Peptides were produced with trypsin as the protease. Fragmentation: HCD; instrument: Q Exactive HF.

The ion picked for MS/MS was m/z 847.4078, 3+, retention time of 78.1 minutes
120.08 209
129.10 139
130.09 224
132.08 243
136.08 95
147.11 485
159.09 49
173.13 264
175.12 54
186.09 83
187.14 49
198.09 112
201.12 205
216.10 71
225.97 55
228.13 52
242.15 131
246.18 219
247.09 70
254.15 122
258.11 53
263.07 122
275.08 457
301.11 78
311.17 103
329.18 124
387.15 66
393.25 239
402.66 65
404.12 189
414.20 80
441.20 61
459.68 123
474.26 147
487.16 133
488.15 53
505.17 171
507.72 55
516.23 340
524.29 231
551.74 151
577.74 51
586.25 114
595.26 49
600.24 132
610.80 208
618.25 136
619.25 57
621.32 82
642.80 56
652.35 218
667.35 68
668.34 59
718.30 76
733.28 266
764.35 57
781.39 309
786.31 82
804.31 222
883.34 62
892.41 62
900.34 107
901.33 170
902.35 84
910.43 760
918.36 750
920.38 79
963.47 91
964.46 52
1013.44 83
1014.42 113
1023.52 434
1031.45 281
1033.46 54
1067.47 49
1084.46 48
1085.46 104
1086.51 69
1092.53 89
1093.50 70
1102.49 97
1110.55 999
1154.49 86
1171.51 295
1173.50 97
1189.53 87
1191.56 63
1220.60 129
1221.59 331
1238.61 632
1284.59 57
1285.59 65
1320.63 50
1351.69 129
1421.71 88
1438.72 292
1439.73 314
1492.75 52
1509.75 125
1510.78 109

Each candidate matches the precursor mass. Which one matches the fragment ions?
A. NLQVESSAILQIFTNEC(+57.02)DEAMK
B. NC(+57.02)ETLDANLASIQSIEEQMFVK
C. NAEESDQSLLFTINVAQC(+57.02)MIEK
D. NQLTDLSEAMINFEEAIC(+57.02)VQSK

Option: B; peptide: NC(+57.02)ETLDANLASIQSIEEQMFVK. The matched b and y ions number 2 for A, 21 for B, 3 for C and 1 for D.

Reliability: high
Annotation: 147.11 = y1 | 246.18 = y2 | 393.25 = y3 | 524.29 = y4 | 652.35 = y5 | 781.39 = y6 | 910.43 = y7 | 1023.52 = y8 | 1110.55 = y9 | 1238.61 = y10 | 1351.69 = y11 | 1438.72 = y12 | 1509.75 = y13 | 275.08 = b2 | 404.12 = b3 | 505.17 = b4 | 618.25 = b5 | 733.28 = b6 | 918.36 = b8 | 1031.45 = b9 | 1102.49 = b10 | 129.10 = y1-H2O | 130.09 = y1-NH3 | 1092.53 = y9-H2O | 1220.60 = y10-H2O | 1221.59 = y10-NH3 | 610.80 = y10-H2O^2 | 667.35 = y11-H2O^2 | 1421.71 = y12-NH3 | 1492.75 = y13-NH3 | 487.16 = b4-H2O | 488.15 = b4-NH3 | 600.24 = b5-H2O | 786.31 = b7-H2O | 900.34 = b8-H2O | 901.33 = b8-NH3 | 1013.44 = b9-H2O | 1014.42 = b9-NH3 | 1085.46 = b10-NH3 | 1171.51 = b11-H2O | 1284.59 = b12-H2O | 247.09 = a2 | 173.13 = internal-SI-CO | 186.09 = internal-AN | 198.09 = internal-QS-H2O | 201.12 = internal-SI | 216.10 = internal-QS | 228.13 = internal-NL | 242.15 = internal-IQ | 258.11 = internal-EQ | 301.11 = internal-DAN | 311.17 = internal-SIQ-H2O | 329.18 = internal-SIQ | 387.15 = internal-EEQ | 414.20 = internal-LDAN | 120.08 = imm F | 1285.59 = b12-H2O 13C | 1439.73 = y12 13C